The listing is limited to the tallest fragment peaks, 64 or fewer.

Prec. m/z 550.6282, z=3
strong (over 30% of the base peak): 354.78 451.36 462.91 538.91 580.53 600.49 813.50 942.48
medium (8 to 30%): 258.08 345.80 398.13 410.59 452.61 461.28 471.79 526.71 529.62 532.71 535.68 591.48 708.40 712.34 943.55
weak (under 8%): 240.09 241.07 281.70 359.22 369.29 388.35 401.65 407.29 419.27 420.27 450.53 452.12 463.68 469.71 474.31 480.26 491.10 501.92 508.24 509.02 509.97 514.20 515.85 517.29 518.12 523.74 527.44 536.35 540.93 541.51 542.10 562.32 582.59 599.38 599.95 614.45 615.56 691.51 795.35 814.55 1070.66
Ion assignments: 451.36 y1+ +K(+304.21); 580.53 y2+ +E; 708.40 y3+ +Q; 354.78 y3++; 419.27 y4++ +E; 599.95 y7++ +EMT; 712.34 b3+ +(+304.21)-FEM; 813.50 b4+ +T; 407.29 b4++; 942.48 b5+ +E; 471.79 b5++; 1070.66 b6+ +Q; 398.13 b4-H2O++; 462.91 b5-H2O++; 410.59 y4-H2O++ or y4-NH3++; 535.68 y6++ or b6++; 591.48 b7-H2O++ or y7-NH3++; 814.55 b4+ isotope; 943.55 b5+ isotope
Plausible peptides:
#1 (+304.21)-FEMTEQEK(+304.21) 0.99
Error: +0.0 ppm
Explained intensity: 54%
Backbone bonds with an ion: 6 of 7
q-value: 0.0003
Species: Mus musculus
Stretches of unproven order: E2-M3

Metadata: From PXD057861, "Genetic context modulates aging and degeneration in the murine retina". Source organism: Mus musculus. Sample details: material: retina; mixed conditions: nine mouse strains at 4, 12 and 18 months, both sexes, plus pooled carrier channel. The enzyme used for digestion was trypsin. Measured on Orbitrap Eclipse (CID). Fragment m/z values are accurate only to about 0.5.